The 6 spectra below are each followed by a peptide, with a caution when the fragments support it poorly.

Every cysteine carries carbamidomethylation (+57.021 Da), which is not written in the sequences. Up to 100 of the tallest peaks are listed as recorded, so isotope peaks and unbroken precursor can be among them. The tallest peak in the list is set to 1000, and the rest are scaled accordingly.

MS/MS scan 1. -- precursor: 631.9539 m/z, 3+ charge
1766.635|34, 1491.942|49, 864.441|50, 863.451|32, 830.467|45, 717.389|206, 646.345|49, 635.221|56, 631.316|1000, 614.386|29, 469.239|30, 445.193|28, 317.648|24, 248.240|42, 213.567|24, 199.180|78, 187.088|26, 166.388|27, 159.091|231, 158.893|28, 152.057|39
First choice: AAMEEACDWIAQNTVGK
Probability correct: 0.60
Next best: other 0.40
Matched peaks:
* 159.09 = imm(W)
* 646.35 = y6
* 717.39 = y7
* 830.47 = y8

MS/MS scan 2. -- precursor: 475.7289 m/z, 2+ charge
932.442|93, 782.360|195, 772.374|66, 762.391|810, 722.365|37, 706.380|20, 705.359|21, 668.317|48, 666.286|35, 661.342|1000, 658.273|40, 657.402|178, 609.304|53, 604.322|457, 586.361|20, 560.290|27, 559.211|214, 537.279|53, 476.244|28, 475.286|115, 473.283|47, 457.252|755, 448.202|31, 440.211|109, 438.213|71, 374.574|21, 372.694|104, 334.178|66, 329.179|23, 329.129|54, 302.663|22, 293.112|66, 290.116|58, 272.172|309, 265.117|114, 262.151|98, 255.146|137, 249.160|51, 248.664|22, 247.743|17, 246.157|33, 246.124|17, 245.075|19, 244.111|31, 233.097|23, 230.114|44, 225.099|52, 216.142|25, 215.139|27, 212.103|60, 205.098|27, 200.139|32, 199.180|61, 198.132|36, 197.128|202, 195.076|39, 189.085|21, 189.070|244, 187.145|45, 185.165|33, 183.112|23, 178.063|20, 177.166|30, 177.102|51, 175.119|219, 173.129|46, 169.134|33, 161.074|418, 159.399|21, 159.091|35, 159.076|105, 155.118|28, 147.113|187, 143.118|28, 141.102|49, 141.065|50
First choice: GMTGFGQPR
Probability correct: 0.99
Monoisotopic mass: 949.4440 Da | Residues whose order the peaks leave open: G1-M2, G6-Q7
Matched peaks:
* 141.07 = int(TG-H2O)
* 159.08 = int(TG)
* 161.07 = a2
* 175.12 = y1
* 177.10 = int(GF-CO)
* 189.07 = b2
* 205.10 = int(GF)
* 233.10 = int(MT)
* 255.15 = y2-NH3
* 272.17 = y2
* 290.12 = b3
* 302.66 = y5^2
* 329.13 = b4-H2O
* 372.69 = y7-H2O^2
* 438.21 = y8-H2O^2
* 457.25 = y4
* 604.32 = y5
* 661.34 = y6
* 762.39 = y7

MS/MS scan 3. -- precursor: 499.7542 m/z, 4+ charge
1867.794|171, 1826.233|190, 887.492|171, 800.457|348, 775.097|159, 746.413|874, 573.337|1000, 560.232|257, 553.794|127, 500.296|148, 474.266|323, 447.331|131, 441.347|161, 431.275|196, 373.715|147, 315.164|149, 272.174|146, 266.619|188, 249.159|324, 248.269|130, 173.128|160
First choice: AMHGYISDVYITVDQRK
Probability correct: 0.60
Next best: other 0.40
Matched peaks:
* 373.72 = y6^2
* 431.28 = y3
* 560.23 = b5
* 746.41 = y6

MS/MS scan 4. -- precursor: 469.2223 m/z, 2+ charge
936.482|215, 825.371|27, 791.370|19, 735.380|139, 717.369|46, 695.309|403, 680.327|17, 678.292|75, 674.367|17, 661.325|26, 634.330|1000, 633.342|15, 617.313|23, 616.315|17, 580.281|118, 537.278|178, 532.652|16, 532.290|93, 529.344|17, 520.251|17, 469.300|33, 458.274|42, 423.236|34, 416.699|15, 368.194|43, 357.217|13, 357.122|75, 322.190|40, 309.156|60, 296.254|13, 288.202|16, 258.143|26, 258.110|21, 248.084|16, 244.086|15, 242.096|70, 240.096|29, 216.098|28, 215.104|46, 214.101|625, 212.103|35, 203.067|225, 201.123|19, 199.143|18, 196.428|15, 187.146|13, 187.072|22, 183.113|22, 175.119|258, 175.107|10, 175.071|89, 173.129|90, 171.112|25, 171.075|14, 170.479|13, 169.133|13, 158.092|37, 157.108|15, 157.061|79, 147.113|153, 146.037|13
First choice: SDTPNTFR
Probability correct: 0.99
Monoisotopic mass: 936.4301 Da | Residues whose order the peaks leave open: S1-D2
Matched peaks:
* 157.11 = y1-H2O
* 158.09 = y1-NH3
* 175.07 = a2
* 175.12 = y1
* 203.07 = b2
* 212.10 = int(PN)
* 216.10 = int(NT)
* 309.16 = y5-NH3^2
* 322.19 = y2
* 368.19 = y6^2
* 416.70 = y7-H2O^2
* 423.24 = y3
* 520.25 = y4-NH3
* 537.28 = y4
* 634.33 = y5
* 717.37 = y6-H2O
* 735.38 = y6

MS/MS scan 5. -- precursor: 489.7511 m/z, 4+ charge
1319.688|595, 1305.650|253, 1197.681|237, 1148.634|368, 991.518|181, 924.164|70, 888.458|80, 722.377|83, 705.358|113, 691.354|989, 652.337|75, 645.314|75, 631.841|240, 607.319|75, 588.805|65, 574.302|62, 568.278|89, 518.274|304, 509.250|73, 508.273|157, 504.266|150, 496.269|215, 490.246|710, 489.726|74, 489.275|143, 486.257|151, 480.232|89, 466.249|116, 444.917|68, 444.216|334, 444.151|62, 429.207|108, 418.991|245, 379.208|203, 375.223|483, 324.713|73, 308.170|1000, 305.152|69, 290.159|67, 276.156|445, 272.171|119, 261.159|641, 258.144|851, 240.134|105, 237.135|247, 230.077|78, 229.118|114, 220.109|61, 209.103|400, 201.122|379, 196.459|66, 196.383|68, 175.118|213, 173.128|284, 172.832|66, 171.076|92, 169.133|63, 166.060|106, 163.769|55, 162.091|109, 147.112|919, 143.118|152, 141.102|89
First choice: AVHAEEGNLRVEFEVEK
Probability correct: 0.98
Monoisotopic mass: 1954.9749 Da | Residues whose order the peaks leave open: A1-H3, R10-V11
Matched peaks:
* 143.12 = a2
* 147.11 = y1
* 201.12 = int(VE-CO)
* 209.10 = int(HA)
* 229.12 = int(VE)
* 237.14 = int(VH)
* 258.14 = y2-H2O
* 276.16 = y2
* 290.16 = b3-H2O
* 308.17 = b3
* 375.22 = y3
* 379.21 = b4
* 486.26 = y4-H2O
* 504.27 = y4
* 518.27 = y8^2
* 588.81 = b11^2
* 631.84 = y10^2
* 1148.63 = y9
* 1305.65 = b12
* 1319.69 = y11

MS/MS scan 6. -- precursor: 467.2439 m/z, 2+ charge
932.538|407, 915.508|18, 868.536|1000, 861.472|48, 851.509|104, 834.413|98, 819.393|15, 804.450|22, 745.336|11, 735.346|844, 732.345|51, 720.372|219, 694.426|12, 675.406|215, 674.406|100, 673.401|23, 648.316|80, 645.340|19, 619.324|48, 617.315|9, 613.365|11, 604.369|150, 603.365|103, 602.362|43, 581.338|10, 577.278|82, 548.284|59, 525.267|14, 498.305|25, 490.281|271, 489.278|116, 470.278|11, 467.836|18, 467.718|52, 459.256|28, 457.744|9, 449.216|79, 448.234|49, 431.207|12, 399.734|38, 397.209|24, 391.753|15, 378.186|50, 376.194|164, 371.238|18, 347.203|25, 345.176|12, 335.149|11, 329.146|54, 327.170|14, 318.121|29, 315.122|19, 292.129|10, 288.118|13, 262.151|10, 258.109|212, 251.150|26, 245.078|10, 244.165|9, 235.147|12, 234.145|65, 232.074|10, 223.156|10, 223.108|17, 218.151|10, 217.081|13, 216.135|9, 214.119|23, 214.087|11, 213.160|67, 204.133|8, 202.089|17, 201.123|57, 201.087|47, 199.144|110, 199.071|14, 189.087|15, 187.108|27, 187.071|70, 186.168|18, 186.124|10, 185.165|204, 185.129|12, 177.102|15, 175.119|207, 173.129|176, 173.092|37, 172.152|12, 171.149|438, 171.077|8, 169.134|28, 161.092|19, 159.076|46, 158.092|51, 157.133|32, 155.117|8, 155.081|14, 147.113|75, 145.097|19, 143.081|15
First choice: VVSAELCR
Probability correct: 0.99
Monoisotopic mass: 932.4750 Da | Residues whose order the peaks leave open: none
Matched peaks:
* 158.09 = y1-NH3
* 171.15 = a2
* 172.15 = a2 iso1
* 175.12 = y1
* 199.14 = b2
* 288.12 = int(SAE)
* 318.12 = y2-NH3
* 335.15 = y2
* 431.21 = y3-NH3
* 448.23 = y3
* 577.28 = y4
* 648.32 = y5
* 735.35 = y6
* 834.41 = y7

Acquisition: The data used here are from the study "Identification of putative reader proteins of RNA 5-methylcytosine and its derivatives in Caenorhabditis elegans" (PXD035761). This sample is of Caenorhabditis elegans origin. Digestion enzyme: trypsin. The instrument was Q Exactive. Fragment m/z values are singly charged equivalents where a charge could be assigned, and as recorded otherwise.